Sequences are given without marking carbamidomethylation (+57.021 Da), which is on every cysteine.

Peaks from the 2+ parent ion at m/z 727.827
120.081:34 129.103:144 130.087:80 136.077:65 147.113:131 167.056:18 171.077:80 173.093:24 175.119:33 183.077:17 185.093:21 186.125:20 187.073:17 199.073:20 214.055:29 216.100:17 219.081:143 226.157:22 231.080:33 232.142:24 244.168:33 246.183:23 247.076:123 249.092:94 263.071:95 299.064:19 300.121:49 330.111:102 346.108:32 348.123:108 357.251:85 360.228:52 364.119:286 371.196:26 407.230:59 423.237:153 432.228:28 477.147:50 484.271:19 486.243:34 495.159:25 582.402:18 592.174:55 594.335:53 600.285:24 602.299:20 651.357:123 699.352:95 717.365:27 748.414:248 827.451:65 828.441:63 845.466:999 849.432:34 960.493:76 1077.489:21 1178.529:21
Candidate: DMTM[+15.9949]DPPGPHNVK [tentative, 50%]; alternatively DM[+15.9949]TMDPPGPHNVK [tentative, 45%]
Neutral mass: 1453.639 Da
Matched peaks under the best match:
* 147.113 = y(1)+
* 246.183 = y(2)+
* 360.228 = y(3)+
* 594.335 = y(5)+
* 651.357 = y(6)+
* 748.414 = y(7)+
* 845.466 = y(8)+
* 423.237 = y(8)++
* 960.493 = y(9)+
* 247.076 = b(2)+
* 348.123 = b(3)+
* 495.159 = b(4)+
* 129.103 = y(1)-H2O+
* 130.087 = y(1)-NH3+
* 828.441 = y(8)-NH3+
* 330.111 = b(3)-H2O+
* 477.147 = b(4)-H2O+
* 592.174 = b(5)-H2O+
* 219.081 = a(2)+
* 231.080 = TM[+15.9949]-H2O internal
* 249.092 = TM[+15.9949] internal
* 263.071 = M[+15.9949]D internal
* 346.108 = TM[+15.9949]D-H2O internal
* 364.119 = TM[+15.9949]D internal

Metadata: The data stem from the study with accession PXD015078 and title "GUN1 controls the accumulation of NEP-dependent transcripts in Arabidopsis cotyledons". The analysed material came from Arabidopsis thaliana. Sample details: strain: Col-0; genotype: wild type; material: seedlings (cotyledons); treatment: none (no lincomycin); time: 6 days after sowing; extract: soluble protein fraction. Digestion protease: trypsin. The mass spectrometer was Q Exactive.